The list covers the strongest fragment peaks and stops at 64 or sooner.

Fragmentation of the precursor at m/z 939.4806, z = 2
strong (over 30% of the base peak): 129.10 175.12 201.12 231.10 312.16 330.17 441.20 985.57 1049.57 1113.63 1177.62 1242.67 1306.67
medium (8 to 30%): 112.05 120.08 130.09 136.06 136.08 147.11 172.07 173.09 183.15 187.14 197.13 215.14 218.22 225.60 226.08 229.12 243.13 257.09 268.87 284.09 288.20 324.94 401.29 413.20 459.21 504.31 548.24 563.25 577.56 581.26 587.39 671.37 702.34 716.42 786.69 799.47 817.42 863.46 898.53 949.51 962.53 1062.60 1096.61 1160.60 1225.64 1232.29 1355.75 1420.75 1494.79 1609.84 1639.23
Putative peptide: DLTEIEQSVM(ox)ESVIIR
Confidence in the match: high, 99%
Modified residues: oxidation on M10
Elemental formula: C79H136N20O30S
Error: +0.8 ppm
Intensity explained: 56%
Backbone bonds with an ion: 13 of 15
Order not shown by the fragments: D1-L2, S12-V13
Fragment matches: 175.12 y1; 288.20 y2; 401.29 y3; 587.39 y5; 716.42 y6; 863.46 y7; 962.53 y8; 1049.57 y9; 1177.62 y10; 1306.67 y11; 229.12 b2; 330.17 b3; 459.21 b4; 799.47 y7-CH4SO; 898.53 y8-CH4SO; 985.57 y9-CH4SO; 1113.63 y10-CH4SO; 1160.60 y10-NH3; 1242.67 y11-CH4SO; 1355.75 y12-CH4SO; 312.16 b3-H2O; 441.20 b4-H2O; 201.12 a2

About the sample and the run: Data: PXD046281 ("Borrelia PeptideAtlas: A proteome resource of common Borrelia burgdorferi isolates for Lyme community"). The specimen is from Borreliella burgdorferi. Experimental condition: run type: fraction series; strain: B31-5A4; extract: total proteome, high pH reversed-phase fractionation; fraction: fraction 2.